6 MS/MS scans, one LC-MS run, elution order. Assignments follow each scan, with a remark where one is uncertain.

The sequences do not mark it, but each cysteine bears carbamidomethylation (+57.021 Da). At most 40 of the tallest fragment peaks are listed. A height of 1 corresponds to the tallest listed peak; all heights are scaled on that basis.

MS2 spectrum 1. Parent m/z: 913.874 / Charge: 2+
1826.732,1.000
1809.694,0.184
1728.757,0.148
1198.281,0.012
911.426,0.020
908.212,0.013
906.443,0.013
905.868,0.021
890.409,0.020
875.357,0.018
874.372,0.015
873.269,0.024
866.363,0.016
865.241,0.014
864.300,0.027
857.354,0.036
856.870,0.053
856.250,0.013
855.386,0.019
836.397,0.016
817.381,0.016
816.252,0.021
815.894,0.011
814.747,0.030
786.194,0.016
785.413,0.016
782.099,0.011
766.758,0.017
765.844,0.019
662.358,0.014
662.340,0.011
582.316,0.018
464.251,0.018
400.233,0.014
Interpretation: KRDSDAGSS(+79.97)T(+79.97)PTTSTR
Assignment confidence: tentative, 50%
Close rivals: KRDS(+79.97)DAGSST(+79.97)PTTSTR (speculative, 10%)
Same sequence; the site is what is uncertain.
Neutral mass: 1825.733 Da
Fragment annotation (top candidate):
1826.732,1.000 "precursor"
1809.694,0.184 "unknown"
1728.757,0.148 "unknown"
1198.281,0.012 "unknown"
911.426,0.020 "unknown"
908.212,0.013 "unknown"
906.443,0.013 "unknown"
905.868,0.021 "unknown"
890.409,0.020 "unknown"
875.357,0.018 "unknown"
874.372,0.015 "unknown"
873.269,0.024 "unknown"
866.363,0.016 "unknown"
865.241,0.014 "unknown"
864.300,0.027 "unknown"
857.354,0.036 "unknown"
856.870,0.053 "unknown"
856.250,0.013 "unknown"
855.386,0.019 "unknown"
836.397,0.016 "unknown"
817.381,0.016 "b(8)"
816.252,0.021 "unknown"
815.894,0.011 "unknown"
814.747,0.030 "unknown"
786.194,0.016 "unknown"
785.413,0.016 "unknown"
782.099,0.011 "unknown"
766.758,0.017 "unknown"
765.844,0.019 "unknown"
662.358,0.014 "unknown"
662.340,0.011 "y(6)"
582.316,0.018 "unknown"
464.251,0.018 "y(4)"
400.233,0.014 "b(3)"

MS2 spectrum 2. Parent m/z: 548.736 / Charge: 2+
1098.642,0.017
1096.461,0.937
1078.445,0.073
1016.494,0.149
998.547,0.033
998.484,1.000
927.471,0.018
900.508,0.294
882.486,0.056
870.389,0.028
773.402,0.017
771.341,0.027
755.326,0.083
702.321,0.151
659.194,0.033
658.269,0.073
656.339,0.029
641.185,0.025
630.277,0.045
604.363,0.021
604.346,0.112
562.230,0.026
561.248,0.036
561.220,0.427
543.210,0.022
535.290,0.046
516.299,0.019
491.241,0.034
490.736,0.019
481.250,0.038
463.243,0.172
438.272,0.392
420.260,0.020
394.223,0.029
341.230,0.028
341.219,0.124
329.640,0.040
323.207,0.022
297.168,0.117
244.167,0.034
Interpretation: RAS(+79.97)PS(+79.97)PPPK
Assignment confidence: firm, 99%
Monoisotopic mass: 1095.4515 Da
Share of listed intensity explained: 54%
Neutral mass: 1095.457 Da
Fragment annotation:
1098.642,0.017 "unknown"
1096.461,0.937 "precursor"
1078.445,0.073 "unknown"
1016.494,0.149 "unknown"
998.547,0.033 "unknown"
998.484,1.000 "unknown"
927.471,0.018 "unknown"
900.508,0.294 "unknown"
882.486,0.056 "unknown"
870.389,0.028 "unknown"
773.402,0.017 "unknown"
771.341,0.027 "y(7)-H3PO4"
755.326,0.083 "b(7)-H3PO4"
702.321,0.151 "y(6)"
659.194,0.033 "b(5)"
658.269,0.073 "b(6)-H3PO4"
656.339,0.029 "unknown"
641.185,0.025 "b(5)-H2O"
630.277,0.045 "unknown"
604.363,0.021 "unknown"
604.346,0.112 "y(6)-H3PO4"
562.230,0.026 "unknown"
561.248,0.036 "unknown"
561.220,0.427 "b(5)-H3PO4"
543.210,0.022 "unknown"
535.290,0.046 "unknown"
516.299,0.019 "unknown"
491.241,0.034 "unknown"
490.736,0.019 "unknown"
481.250,0.038 "unknown"
463.243,0.172 "unknown"
438.272,0.392 "y(4)"
420.260,0.020 "y(4)-H2O"
394.223,0.029 "b(4)-H3PO4"
341.230,0.028 "unknown"
341.219,0.124 "y(3)"
329.640,0.040 "b(6)-H3PO4(2+)"
323.207,0.022 "y(3)-H2O"
297.168,0.117 "b(3)-H3PO4"
244.167,0.034 "y(2)"

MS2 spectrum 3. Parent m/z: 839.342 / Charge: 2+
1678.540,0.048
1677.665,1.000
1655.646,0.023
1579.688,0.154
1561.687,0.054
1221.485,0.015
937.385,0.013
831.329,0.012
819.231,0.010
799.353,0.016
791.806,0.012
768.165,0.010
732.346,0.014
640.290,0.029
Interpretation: SGSS(+79.97)PGLRDGSGT(+79.97)PSR
Assignment confidence: speculative, 25%
Close rivals: S(+79.97)GSSPGLRDGSGT(+79.97)PSR (speculative, 10%); SGSS(+79.97)PGLRDGS(+79.97)GTPSR (speculative, 10%); SGS(+79.97)SPGLRDGSGT(+79.97)PSR (speculative, 5%)
Same sequence; the site is what is uncertain.
Neutral mass: 1676.669 Da
Fragment annotation (top candidate):
1678.540,0.048 "unknown"
1677.665,1.000 "precursor"
1655.646,0.023 "unknown"
1579.688,0.154 "unknown"
1561.687,0.054 "unknown"
1221.485,0.015 "b(13)-H3PO4"
937.385,0.013 "b(9)"
831.329,0.012 "unknown"
819.231,0.010 "unknown"
799.353,0.016 "unknown"
791.806,0.012 "unknown"
768.165,0.010 "unknown"
732.346,0.014 "unknown"
640.290,0.029 "y(12)(2+)"

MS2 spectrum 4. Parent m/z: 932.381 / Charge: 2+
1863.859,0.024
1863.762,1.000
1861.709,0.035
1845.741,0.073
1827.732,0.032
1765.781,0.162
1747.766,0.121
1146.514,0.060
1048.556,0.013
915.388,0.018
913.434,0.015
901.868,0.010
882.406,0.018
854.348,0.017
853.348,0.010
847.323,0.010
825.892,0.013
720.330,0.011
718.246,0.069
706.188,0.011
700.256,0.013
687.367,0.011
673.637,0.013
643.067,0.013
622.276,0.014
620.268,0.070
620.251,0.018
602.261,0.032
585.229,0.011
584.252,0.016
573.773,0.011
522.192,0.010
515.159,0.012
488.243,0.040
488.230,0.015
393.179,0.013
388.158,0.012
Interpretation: FGSTGS(+79.97)TPPVS(+79.97)PTPSER
Assignment confidence: speculative, 20%
Close rivals: FGSTGST(+79.97)PPVS(+79.97)PTPSER (speculative, 20%); FGSTGS(+79.97)TPPVSPT(+79.97)PSER (speculative, 15%); FGSTGST(+79.97)PPVSPT(+79.97)PSER (speculative, 15%)
Same sequence; the site is what is uncertain.
Neutral mass: 1862.747 Da
Fragment annotation (top candidate):
1863.859,0.024 "unknown"
1863.762,1.000 "precursor"
1861.709,0.035 "unknown"
1845.741,0.073 "unknown"
1827.732,0.032 "unknown"
1765.781,0.162 "unknown"
1747.766,0.121 "unknown"
1146.514,0.060 "y(10)"
1048.556,0.013 "y(10)-H3PO4"
915.388,0.018 "unknown"
913.434,0.015 "b(10)-H3PO4"
901.868,0.010 "unknown"
882.406,0.018 "unknown"
854.348,0.017 "unknown"
853.348,0.010 "y(7)"
847.323,0.010 "unknown"
825.892,0.013 "unknown"
720.330,0.011 "unknown"
718.246,0.069 "b(7)"
706.188,0.011 "unknown"
700.256,0.013 "unknown"
687.367,0.011 "unknown"
673.637,0.013 "unknown"
643.067,0.013 "unknown"
622.276,0.014 "unknown"
620.268,0.070 "b(7)-H3PO4"
620.251,0.018 "unknown"
602.261,0.032 "unknown"
585.229,0.011 "unknown"
584.252,0.016 "unknown"
573.773,0.011 "y(10)(2+)"
522.192,0.010 "unknown"
515.159,0.012 "unknown"
488.243,0.040 "y(4)"
488.230,0.015 "unknown"
393.179,0.013 "b(4)"
388.158,0.012 "unknown"

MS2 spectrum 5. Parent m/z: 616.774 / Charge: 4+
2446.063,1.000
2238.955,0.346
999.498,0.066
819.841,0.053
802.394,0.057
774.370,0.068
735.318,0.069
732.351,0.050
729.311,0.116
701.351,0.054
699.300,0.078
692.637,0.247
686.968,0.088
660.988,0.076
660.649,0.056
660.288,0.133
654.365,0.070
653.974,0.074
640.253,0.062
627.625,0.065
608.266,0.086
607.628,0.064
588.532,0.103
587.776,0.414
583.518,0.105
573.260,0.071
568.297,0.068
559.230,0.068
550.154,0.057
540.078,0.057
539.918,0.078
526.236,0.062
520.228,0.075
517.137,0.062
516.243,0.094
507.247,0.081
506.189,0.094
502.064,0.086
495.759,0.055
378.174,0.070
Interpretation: QPYPSRPPFDNQHSQDLDS(+79.97)R
Assignment confidence: tentative, 60%
Close rivals: QPYPSRPPFDNQHS(+79.97)QDLDSR (speculative, 25%)
Same sequence; the site is what is uncertain.
Neutral mass: 2463.067 Da
Fragment annotation (top candidate):
2446.063,1.000 "unknown"
2238.955,0.346 "y(18)"
999.498,0.066 "unknown"
819.841,0.053 "y(13)(2+)"
802.394,0.057 "unknown"
774.370,0.068 "b(13)-NH3(2+)"
735.318,0.069 "unknown"
732.351,0.050 "unknown"
729.311,0.116 "unknown"
701.351,0.054 "unknown"
699.300,0.078 "unknown"
692.637,0.247 "y(17)(3+)"
686.968,0.088 "unknown"
660.988,0.076 "unknown"
660.649,0.056 "unknown"
660.288,0.133 "y(16)(3+)"
654.365,0.070 "unknown"
653.974,0.074 "unknown"
640.253,0.062 "y(10)(2+)"
627.625,0.065 "unknown"
608.266,0.086 "unknown"
607.628,0.064 "unknown"
588.532,0.103 "unknown"
587.776,0.414 "unknown"
583.518,0.105 "unknown"
573.260,0.071 "b(5)"
568.297,0.068 "unknown"
559.230,0.068 "unknown"
550.154,0.057 "unknown"
540.078,0.057 "unknown"
539.918,0.078 "unknown"
526.236,0.062 "unknown"
520.228,0.075 "unknown"
517.137,0.062 "unknown"
516.243,0.094 "unknown"
507.247,0.081 "unknown"
506.189,0.094 "unknown"
502.064,0.086 "unknown"
495.759,0.055 "unknown"
378.174,0.070 "unknown"

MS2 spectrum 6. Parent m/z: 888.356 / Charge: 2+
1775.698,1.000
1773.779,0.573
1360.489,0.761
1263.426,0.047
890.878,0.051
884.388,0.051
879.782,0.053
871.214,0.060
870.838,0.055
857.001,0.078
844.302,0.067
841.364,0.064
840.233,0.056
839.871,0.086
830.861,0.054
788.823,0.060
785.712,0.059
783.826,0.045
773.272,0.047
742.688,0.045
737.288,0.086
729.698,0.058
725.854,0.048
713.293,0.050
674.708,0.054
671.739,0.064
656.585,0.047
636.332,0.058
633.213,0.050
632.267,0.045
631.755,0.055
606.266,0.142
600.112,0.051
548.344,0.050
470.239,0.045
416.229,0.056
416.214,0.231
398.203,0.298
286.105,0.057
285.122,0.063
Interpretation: NSTLPMEETS(+79.97)PCSSR
Assignment confidence: good, 85%
Monoisotopic mass: 1774.6903 Da
Share of listed intensity explained: 59%
Neutral mass: 1774.697 Da
Fragment annotation:
1775.698,1.000 "precursor"
1773.779,0.573 "unknown"
1360.489,0.761 "y(11)"
1263.426,0.047 "y(10)"
890.878,0.051 "unknown"
884.388,0.051 "b(8)-H2O"
879.782,0.053 "unknown"
871.214,0.060 "unknown"
870.838,0.055 "unknown"
857.001,0.078 "unknown"
844.302,0.067 "unknown"
841.364,0.064 "unknown"
840.233,0.056 "unknown"
839.871,0.086 "unknown"
830.861,0.054 "unknown"
788.823,0.060 "unknown"
785.712,0.059 "unknown"
783.826,0.045 "unknown"
773.272,0.047 "y(6)"
742.688,0.045 "unknown"
737.288,0.086 "y(12)(2+)"
729.698,0.058 "unknown"
725.854,0.048 "unknown"
713.293,0.050 "unknown"
674.708,0.054 "unknown"
671.739,0.064 "y(11)-H2O(2+)"
656.585,0.047 "unknown"
636.332,0.058 "unknown"
633.213,0.050 "unknown"
632.267,0.045 "unknown"
631.755,0.055 "y(11)-H3PO4(2+)"
606.266,0.142 "y(5)"
600.112,0.051 "unknown"
548.344,0.050 "unknown"
470.239,0.045 "unknown"
416.229,0.056 "unknown"
416.214,0.231 "b(4)"
398.203,0.298 "b(4)-H2O"
286.105,0.057 "b(3)-NH3"
285.122,0.063 "b(3)-H2O"

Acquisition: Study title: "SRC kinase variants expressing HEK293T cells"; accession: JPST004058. The biological material was derived from Homo sapiens. Recorded for this sample: strain: HEK293T; material: cell lysate; extract: TiO2 phosphopeptide enrichment. Peptides were generated by digestion with trypsin.